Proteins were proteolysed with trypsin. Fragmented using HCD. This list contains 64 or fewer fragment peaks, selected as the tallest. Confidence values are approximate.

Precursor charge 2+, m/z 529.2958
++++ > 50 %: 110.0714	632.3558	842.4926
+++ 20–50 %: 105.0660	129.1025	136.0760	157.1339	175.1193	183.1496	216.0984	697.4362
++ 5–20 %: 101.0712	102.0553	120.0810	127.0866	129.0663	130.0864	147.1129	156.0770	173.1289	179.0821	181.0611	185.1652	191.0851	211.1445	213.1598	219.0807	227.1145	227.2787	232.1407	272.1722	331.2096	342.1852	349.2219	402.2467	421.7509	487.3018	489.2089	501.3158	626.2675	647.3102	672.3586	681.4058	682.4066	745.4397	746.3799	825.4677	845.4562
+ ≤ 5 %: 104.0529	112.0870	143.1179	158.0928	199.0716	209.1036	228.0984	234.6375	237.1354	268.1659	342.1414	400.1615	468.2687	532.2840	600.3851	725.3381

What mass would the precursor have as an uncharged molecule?
First m/z − 1.00728, then × 2: 1056.577 Da.

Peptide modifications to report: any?
Nope.

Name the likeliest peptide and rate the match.
1. SQPIMVLNR 99%

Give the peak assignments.
842.4926: y_7; 632.3558: y_5; 216.0984: b_2; 175.1193: y_1; 745.4397: y_6; 501.3158: y_4; 421.7509: y_7++; 342.1852: internal-PIM; 402.2467: y_3; 101.0712: imm Q; 825.4677: y_7-NH3; 199.0716: b_2-NH3; 112.0870: imm R-NH3; 158.0928: y_1-NH3; 104.0529: imm M

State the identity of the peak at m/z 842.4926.
m/z 842.4926: y_7, the last 7 residues (PIMVLNR), charge 1+.

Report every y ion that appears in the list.
y1, y3, y4, y5, y6 and y7.

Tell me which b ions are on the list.
b2.